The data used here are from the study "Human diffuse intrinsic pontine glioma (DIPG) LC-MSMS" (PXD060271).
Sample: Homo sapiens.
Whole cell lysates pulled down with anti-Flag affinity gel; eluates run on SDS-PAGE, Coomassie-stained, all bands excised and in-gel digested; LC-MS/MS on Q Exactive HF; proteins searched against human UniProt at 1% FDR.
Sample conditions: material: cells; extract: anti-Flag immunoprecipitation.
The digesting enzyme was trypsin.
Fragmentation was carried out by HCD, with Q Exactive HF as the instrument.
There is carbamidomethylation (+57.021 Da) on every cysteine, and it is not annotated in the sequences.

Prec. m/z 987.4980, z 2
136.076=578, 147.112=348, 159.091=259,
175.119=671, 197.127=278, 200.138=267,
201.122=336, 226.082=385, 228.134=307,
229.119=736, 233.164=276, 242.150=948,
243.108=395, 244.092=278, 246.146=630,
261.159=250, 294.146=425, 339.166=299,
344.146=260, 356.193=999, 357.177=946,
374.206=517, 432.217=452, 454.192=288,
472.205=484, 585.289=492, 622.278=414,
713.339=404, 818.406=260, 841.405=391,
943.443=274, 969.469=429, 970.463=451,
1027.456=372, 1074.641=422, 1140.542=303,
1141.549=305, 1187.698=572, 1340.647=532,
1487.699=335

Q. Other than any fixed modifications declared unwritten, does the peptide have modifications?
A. The answer is no.

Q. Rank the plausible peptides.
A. GAIDDLQQGELEAFIQNL [99%]

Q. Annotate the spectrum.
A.
246.146: y2+ +NL
374.206: y3+ +Q
242.150: b3+ +GAI
357.177: b4+ +D
472.205: b5+ +D
585.289: b6+ +L
713.339: b7+ +Q
841.405: b8+ +Q
1027.456: b10+ +GE
1140.542: b11+ +L
1340.647: b13+ +EA
1487.699: b14+ +F
228.134: y2-H2O+
229.119: y2-NH3+
356.193: y3-H2O+
339.166: b4-H2O+
454.192: b5-H2O+
233.164: int FI-CO
243.108: int QN
261.159: int FI
344.146: int IDD
1141.549: b11+ M+1